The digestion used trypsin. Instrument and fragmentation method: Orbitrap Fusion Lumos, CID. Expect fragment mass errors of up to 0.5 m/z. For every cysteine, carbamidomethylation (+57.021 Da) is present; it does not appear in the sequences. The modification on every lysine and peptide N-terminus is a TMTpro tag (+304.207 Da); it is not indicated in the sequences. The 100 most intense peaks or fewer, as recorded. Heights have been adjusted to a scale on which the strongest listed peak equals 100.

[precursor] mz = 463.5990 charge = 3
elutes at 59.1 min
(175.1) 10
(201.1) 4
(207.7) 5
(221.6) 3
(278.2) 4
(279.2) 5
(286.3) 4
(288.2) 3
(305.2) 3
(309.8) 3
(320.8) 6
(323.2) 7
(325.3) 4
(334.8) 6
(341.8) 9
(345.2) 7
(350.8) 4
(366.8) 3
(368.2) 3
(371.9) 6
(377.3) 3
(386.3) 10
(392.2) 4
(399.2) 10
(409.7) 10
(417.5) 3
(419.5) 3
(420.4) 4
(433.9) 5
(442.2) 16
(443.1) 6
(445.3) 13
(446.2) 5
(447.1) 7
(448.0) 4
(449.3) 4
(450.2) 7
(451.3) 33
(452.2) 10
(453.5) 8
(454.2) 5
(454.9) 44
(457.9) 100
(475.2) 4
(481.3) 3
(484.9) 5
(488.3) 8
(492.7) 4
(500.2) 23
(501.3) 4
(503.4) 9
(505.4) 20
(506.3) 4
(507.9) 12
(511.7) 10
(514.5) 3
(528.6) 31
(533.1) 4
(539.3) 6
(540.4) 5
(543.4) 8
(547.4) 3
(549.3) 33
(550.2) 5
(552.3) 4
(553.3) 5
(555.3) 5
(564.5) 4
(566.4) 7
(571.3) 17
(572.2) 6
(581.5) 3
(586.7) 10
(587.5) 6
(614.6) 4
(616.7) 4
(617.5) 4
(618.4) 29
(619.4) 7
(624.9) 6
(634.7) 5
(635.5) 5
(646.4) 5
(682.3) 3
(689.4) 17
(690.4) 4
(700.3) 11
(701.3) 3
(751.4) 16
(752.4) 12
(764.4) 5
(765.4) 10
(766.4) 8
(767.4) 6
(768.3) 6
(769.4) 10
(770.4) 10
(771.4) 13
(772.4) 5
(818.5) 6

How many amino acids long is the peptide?
Number of residues: 10.

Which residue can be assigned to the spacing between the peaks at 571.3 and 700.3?
The step is 129.0; glutamate (E) has residue mass 129.0 and matches it.

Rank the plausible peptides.
SLLAEATSHR
Conf.: 99%

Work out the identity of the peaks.
175.1 y1, 341.8 y6-H2O++, 386.3 y7++, 392.2 b1, 399.2 y3, 409.7 b5++, 445.3 b6++, 457.9 precursor-H2O+++, 500.2 y4, 501.3 y4 iso1, 505.4 b2, 506.3 b2 iso1, 571.3 y5, 572.2 y5 iso1, 618.4 b3, 619.4 b3 iso1, 689.4 b4, 690.4 b4 iso1, 700.3 y6, 701.3 y6 iso1, 771.4 y7, 772.4 y7 iso1, 818.5 b5

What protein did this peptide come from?
Spectrin repeat containing nuclear envelope protein 1 (Syne1, A0ABK0LEP2), residues 5350 to 5359 (other genes whose proteins hold it: 1).

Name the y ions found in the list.
y1, y3, y4, y5, y6 and y7.